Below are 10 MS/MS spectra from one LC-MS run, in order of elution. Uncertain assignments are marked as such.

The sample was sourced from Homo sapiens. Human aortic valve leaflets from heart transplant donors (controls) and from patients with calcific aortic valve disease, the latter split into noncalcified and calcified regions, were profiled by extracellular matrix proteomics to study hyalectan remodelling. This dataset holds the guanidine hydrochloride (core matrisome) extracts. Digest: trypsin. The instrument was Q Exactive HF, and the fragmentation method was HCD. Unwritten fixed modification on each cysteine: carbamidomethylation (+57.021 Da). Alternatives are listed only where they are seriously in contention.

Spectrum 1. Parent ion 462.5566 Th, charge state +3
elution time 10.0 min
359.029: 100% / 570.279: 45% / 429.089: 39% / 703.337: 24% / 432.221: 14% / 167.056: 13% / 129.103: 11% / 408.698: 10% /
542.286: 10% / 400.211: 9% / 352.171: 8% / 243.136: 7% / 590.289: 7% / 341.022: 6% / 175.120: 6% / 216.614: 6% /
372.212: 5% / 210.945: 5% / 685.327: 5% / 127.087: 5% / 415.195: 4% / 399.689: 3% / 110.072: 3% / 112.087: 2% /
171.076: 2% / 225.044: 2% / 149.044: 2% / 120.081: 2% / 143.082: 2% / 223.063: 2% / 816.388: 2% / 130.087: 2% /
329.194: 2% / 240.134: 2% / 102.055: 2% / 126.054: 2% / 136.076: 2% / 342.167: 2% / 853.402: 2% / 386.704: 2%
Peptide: TTICNLYTM[Oxidation]PR, probability 0.60
Observed mass: 1384.648 Da
Explained peaks: R-NH3 immonium at 112.087, Y immonium at 136.076, y1 at 175.120, y5^2 at 342.167, b6-H2O at 685.327, b6 at 703.337

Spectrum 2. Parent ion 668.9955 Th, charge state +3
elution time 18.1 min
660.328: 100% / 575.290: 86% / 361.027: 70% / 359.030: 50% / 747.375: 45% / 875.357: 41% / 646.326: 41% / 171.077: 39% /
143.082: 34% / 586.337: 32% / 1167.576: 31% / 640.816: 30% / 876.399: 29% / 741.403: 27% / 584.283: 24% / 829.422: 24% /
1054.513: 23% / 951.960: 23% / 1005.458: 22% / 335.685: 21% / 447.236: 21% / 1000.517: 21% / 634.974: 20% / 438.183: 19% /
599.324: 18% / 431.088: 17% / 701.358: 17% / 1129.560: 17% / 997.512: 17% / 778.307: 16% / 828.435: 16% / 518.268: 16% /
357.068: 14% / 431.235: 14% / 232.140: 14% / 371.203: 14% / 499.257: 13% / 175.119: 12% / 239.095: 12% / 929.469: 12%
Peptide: RAGNSLAASTAEETAGSAQGR, probability 0.99
Mass error: +1.3 ppm | Matched intensity: 35% | Observed mass: 2003.965 Da | Order not shown by the fragments: R1-L6, T10-A11, A18-Q19
Explained peaks: y1 at 175.119, y2 at 232.140, b7^2 at 335.685, b8^2 at 371.203, y4 at 431.235, y5 at 518.268, y6 at 575.290, b6 at 599.324, y7 at 646.326, b8 at 741.403, y8 at 747.375, b9 at 828.435, b11 at 1000.517, y10 at 1005.458, b12 at 1129.560

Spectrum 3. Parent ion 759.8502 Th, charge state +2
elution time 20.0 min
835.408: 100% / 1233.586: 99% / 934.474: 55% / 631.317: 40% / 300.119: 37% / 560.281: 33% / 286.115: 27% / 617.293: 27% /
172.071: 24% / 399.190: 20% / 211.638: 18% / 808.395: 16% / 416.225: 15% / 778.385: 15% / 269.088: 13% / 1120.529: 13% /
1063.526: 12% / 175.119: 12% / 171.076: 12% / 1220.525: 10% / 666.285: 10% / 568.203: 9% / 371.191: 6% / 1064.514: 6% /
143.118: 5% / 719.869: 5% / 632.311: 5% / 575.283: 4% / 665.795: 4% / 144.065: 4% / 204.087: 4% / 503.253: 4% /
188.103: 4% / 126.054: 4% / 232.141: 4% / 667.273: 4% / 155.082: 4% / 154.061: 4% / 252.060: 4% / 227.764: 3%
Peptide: none found
Observed mass: 1517.686 Da

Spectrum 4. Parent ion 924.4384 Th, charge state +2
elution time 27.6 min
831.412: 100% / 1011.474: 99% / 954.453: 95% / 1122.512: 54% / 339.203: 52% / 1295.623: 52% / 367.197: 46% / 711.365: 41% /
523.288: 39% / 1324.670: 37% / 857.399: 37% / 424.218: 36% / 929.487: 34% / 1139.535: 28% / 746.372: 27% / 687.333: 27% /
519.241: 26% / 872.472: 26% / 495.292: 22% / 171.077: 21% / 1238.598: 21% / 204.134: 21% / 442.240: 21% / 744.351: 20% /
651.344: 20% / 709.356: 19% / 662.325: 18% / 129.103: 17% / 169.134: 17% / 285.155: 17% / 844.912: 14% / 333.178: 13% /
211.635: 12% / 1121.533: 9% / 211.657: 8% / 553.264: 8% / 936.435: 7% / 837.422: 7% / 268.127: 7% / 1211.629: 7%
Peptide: unknown
Observed mass: 1846.862 Da

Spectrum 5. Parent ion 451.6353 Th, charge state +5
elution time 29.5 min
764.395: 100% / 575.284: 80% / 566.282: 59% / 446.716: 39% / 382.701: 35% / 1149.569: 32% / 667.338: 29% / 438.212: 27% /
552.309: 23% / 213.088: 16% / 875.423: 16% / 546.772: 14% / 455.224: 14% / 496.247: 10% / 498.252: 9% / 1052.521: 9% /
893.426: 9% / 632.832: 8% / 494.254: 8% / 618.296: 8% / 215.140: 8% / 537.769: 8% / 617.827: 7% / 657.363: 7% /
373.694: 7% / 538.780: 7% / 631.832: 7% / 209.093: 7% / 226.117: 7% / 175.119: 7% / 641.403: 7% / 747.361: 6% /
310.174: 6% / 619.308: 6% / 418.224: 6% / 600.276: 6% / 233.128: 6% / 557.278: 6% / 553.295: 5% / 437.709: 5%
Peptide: VPGHEDRVTISGLEPDNKYK, probability 0.90
Mass error: +0.5 ppm | Matched intensity: 42% | Observed mass: 2253.140 Da | Order not shown by the fragments: V1-T9, I10-L13, N17-K18, Y19-K20
Explained peaks: y2 at 310.174, y6-H2O^2 at 373.694, y6^2 at 382.701, y7-H2O^2 at 438.212, int PDNK at 455.224, b9^2 at 496.247, y4 at 552.309, y5 at 667.338, y6-NH3 at 747.361, y6 at 764.395, y7-H2O at 875.423, y7 at 893.426

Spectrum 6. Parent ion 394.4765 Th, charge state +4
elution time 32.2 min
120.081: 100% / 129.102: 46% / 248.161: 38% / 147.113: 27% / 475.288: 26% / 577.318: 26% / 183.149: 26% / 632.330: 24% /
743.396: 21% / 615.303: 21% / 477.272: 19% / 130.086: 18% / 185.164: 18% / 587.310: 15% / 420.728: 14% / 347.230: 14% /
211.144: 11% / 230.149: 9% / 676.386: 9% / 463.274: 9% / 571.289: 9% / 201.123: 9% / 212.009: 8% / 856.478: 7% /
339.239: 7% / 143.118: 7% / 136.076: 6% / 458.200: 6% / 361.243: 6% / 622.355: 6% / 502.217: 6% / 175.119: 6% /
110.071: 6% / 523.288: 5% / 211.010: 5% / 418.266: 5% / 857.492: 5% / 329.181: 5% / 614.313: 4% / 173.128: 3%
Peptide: RGQCIKPLFGAVTK, probability 0.99
Mass error: +0.4 ppm | Matched intensity: 72% | Observed mass: 1573.877 Da | Order not shown by the fragments: R1-C4
Explained peaks: F immonium at 120.081, y1-H2O at 129.102, y1-NH3 at 130.086, y1 at 147.113, int PL-CO at 183.149, y4-NH3^2 at 201.123, int PL at 211.144, y2-H2O at 230.149, y2 at 248.161, int GAVT at 329.181, int IKP at 339.239, y3 at 347.230, y4 at 418.266, b7^2 at 420.728, y5 at 475.288, b8^2 at 477.272, b4 at 502.217, a5 at 587.310, b5 at 615.303, y6 at 622.355, b6 at 743.396

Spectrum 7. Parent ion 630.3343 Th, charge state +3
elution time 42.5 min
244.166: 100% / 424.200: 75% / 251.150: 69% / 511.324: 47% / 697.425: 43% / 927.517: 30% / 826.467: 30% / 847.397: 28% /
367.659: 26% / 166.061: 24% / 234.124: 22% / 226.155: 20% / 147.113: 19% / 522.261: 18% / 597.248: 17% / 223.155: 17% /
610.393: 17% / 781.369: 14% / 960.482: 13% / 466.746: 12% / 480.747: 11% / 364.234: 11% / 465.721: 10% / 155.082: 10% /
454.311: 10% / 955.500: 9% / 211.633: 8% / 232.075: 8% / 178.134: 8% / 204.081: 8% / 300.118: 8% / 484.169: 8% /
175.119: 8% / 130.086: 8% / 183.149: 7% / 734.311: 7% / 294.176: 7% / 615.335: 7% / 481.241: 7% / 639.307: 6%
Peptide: no peptide assigned
Observed mass: 1887.981 Da

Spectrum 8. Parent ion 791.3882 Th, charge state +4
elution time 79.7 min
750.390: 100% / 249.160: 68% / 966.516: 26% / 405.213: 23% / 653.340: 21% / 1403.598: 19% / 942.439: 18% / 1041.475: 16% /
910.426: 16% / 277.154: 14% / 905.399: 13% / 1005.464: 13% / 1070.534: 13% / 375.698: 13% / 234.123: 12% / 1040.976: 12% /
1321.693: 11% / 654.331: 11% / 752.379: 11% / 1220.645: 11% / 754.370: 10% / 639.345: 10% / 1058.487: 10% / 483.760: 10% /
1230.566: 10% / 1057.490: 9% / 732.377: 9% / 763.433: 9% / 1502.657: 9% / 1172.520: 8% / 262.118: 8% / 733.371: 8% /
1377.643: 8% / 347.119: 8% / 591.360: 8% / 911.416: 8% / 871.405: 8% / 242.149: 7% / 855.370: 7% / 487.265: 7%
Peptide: no reliable match
Observed mass: 3161.524 Da

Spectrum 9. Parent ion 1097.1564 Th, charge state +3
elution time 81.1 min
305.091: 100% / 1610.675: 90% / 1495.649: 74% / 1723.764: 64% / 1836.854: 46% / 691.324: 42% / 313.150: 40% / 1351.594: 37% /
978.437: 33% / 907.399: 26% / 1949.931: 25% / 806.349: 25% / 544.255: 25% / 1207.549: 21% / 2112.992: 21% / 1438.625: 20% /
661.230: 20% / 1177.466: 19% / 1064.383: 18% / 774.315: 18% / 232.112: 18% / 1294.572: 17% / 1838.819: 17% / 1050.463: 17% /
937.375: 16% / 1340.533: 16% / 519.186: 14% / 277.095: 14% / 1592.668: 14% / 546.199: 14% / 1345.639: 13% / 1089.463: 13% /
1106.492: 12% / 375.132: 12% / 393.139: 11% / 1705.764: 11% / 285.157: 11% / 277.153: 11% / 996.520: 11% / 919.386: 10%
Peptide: SGCVDTEEADIYLLIDGSGSTQATDFHEMK, probability 0.99
Mass error: +1.1 ppm | Matched intensity: 78% | Observed mass: 3288.447 Da | Order not shown by the fragments: S1-C3, V4-D5, T6-D10, H27-K30
Explained peaks: a3 at 277.095, int IY at 277.153, b3 at 305.091, int CVD at 375.132, b5 at 519.186, y4 at 544.255, y5 at 691.324, y6 at 806.349, y7 at 907.399, y8 at 978.437, b10 at 1064.383, y9-NH3 at 1089.463, y9 at 1106.492, b11 at 1177.466, y10 at 1207.549, y11 at 1294.572, b12 at 1340.533, y12 at 1351.594, y13 at 1438.625, y14 at 1495.649, y15-H2O at 1592.668, y15 at 1610.675, y16 at 1723.764, y17 at 1836.854, y18 at 1949.931, y19 at 2112.992

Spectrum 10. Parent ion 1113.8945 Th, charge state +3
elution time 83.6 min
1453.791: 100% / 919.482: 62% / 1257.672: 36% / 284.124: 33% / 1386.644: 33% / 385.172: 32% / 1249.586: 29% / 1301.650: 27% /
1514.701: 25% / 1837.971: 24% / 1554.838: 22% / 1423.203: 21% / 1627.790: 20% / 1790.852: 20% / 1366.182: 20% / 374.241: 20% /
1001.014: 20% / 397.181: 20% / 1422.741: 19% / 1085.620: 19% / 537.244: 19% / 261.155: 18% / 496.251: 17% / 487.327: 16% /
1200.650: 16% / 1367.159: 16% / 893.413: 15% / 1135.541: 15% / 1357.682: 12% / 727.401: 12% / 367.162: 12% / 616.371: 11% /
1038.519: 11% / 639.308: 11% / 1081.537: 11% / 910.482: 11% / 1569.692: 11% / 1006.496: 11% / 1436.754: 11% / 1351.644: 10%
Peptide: VPNNALEGLENLTALYLQHNEIQEVGSSMR, probability 0.90
Mass error: +1.5 ppm | Matched intensity: 35% | Observed mass: 3338.662 Da | Order not shown by the fragments: V1-A5, G8-L12, T13-A14, Q23-V25, G26-R30
Explained peaks: int PNNA at 397.181, b5 at 496.251, y5 at 537.244, int PNNALE at 639.308, y8 at 893.413, y9 at 1006.496, y18^2 at 1038.519, y10 at 1135.541, y11 at 1249.586, y23^2 at 1301.650, y24^2 at 1366.182, y12 at 1386.644, b14 at 1436.754, y13 at 1514.701, y14 at 1627.790, y15 at 1790.852